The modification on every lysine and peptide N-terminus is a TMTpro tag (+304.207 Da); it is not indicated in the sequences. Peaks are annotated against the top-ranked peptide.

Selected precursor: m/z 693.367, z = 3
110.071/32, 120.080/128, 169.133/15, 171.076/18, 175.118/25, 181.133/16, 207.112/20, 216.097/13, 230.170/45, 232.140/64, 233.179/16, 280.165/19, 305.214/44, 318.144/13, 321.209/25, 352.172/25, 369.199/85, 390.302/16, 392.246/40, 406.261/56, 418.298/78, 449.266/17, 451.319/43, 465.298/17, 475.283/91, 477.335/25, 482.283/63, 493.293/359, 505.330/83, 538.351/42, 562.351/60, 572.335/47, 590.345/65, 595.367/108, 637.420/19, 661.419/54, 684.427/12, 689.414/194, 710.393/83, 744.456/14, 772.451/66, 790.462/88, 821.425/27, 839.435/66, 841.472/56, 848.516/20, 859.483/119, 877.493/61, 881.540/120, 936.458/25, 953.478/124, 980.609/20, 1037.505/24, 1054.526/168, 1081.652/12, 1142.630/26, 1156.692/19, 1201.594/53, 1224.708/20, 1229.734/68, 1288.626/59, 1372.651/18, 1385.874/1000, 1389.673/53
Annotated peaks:
175.118 y1
232.140 y2
369.199 y3
482.283 y4
595.367 y5
710.393 y6
839.435 y7
953.478 y8
1054.526 y9
1201.594 y10
1288.626 y11
1389.673 y12
392.246 b1
493.293 b2
590.345 b3
689.414 b4
790.462 b5
877.493 b6
352.172 y3-NH3
821.425 y7-H2O
936.458 y8-NH3
1037.505 y9-NH3
1372.651 y12-NH3
475.283 b2-H2O
572.335 b3-H2O
772.451 b5-H2O
859.483 b6-H2O
465.298 a2
562.351 a3
661.419 a4
216.097 int(TN)
110.071 Imm-H
120.080 Imm-F
305.214 cleaved tag
Best candidate: STPVTSFTNEDLLHGR - almost certain, 99%
Theoretical neutral mass: 2077.0765 Da | Stretches of unproven order: none

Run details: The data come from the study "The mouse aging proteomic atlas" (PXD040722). The sample analysed here came from Mus musculus. The sample: strain: C57BL/6J; genotype: wild type; mixed in run: ages 6, 15, 24 and 30 months. The protease used was trypsin. Data acquired on Orbitrap Fusion Lumos.